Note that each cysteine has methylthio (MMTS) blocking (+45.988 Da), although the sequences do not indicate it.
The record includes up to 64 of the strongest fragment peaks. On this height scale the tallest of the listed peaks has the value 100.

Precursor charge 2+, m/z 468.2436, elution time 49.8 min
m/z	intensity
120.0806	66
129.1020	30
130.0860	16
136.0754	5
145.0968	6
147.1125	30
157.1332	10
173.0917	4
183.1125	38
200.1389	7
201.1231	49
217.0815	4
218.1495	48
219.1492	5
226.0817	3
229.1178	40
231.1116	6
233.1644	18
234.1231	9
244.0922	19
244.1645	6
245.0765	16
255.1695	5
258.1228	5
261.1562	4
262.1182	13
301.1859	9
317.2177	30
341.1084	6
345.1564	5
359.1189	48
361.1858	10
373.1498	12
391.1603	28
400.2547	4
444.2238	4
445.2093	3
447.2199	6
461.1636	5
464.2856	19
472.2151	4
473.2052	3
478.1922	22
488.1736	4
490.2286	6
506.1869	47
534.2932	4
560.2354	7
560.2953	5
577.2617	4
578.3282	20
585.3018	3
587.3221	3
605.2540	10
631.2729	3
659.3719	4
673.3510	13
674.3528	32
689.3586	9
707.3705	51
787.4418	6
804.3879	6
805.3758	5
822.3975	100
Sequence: LDENFVAK
Posterior probability: 99%
Mods: none | Elemental formula: C42H66N10O14 | Mass error: -3.6 ppm | Explained intensity: 73% | Cleavages seen: 7 of 7 | Observed mass: 934.473 Da | Cleavage: one end was not made by the enzyme
Interpreted peaks:
imm(F): 120.0806
y1-H2O: 129.1020
y1-NH3: 130.0860
y1: 147.1125
y2-H2O: 200.1389
a2: 201.1231
DE-CO internal: 217.0815
y2: 218.1495
EN-H2O internal: 226.0817
b2: 229.1178
NF-CO internal: 234.1231
EN internal: 244.0922
DE internal: 245.0765
NF internal: 262.1182
y3: 317.2177
DEN-H2O internal: 341.1084
DEN internal: 359.1189
NFV internal: 361.1858
ENF-H2O internal: 373.1498
ENF internal: 391.1603
y4: 464.2856
ENFV internal: 490.2286
DENF internal: 506.1869
y5: 578.3282
y6-H2O: 689.3586
y6: 707.3705
y7-H2O: 804.3879
y7-NH3: 805.3758
y7: 822.3975

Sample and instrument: The sample originates from Marchantia polymorpha. Digestion of the proteins employed trypsin. For these measurements the instrument was Orbitrap Exploris 480 and fragmentation was done by HCD.